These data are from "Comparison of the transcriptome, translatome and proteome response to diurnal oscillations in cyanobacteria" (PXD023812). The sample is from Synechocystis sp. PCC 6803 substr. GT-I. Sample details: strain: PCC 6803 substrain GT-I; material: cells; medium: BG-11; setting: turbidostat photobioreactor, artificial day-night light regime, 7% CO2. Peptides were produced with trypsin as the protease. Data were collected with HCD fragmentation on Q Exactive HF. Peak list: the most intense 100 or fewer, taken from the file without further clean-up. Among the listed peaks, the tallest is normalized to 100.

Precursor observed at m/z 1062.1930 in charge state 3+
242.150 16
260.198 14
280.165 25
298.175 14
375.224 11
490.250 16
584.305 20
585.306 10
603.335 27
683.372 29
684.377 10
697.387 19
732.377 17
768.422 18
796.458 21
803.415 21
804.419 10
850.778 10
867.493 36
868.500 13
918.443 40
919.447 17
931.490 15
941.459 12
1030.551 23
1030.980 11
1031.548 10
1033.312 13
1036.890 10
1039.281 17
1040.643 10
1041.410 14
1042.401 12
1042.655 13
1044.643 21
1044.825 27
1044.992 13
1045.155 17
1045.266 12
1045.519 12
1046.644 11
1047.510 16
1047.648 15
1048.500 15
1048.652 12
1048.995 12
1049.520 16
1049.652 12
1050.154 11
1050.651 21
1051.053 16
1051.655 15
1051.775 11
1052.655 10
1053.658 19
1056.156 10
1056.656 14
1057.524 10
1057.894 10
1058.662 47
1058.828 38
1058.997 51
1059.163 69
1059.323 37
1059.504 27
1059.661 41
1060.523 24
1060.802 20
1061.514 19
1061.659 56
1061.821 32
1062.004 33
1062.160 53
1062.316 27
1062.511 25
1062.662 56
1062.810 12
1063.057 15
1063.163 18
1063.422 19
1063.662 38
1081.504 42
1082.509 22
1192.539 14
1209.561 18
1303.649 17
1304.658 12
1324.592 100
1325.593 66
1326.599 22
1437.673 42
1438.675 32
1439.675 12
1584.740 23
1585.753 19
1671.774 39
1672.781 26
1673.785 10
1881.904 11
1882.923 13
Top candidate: VAAVDQVLAYADSPISFIDQYDAELDDLK
Assignment confidence: 0.99
Modifications: none
Elemental formula: C143H218N32O50
Calculated mass: 3183.5500 Da
Error: +2.3 ppm
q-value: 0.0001
Protein: Magnesium-chelatase subunit ChlD (chlD, P72772)
Organism: Synechocystis sp.
Stretches of unproven order: V1-A3, V4-Q6, A11-S13, P14-I15, L28-K29
Annotation:
b3+: 242.150
y2+: 260.198
int. SPI-H2O: 280.165
int. SPI: 298.175
y3+: 375.224
y4+: 490.250
b6+: 584.305
b6+ M+1: 585.306
y5+: 603.335
b7+: 683.372
b7+ M+1: 684.377
y6+: 732.377
b8+: 796.458
y7+: 803.415
y7+ M+1: 804.419
b9+: 867.493
b9+ M+1: 868.500
y8+: 918.443
y8+ M+1: 919.447
y16++: 941.459
b10+: 1030.551
b10+ M+1: 1031.548
y9+: 1081.504
y9+ M+1: 1082.509
y10-NH3+: 1192.539
y10+: 1209.561
b13+: 1303.649
b13+ M+1: 1304.658
y11+: 1324.592
y11+ M+1: 1325.593
y11+ M+2: 1326.599
y12+: 1437.673
y12+ M+1: 1438.675
y12+ M+2: 1439.675
y13+: 1584.740
y13+ M+1: 1585.753
y14+: 1671.774
y14+ M+1: 1672.781
y14+ M+2: 1673.785
y16+: 1881.904
y16+ M+1: 1882.923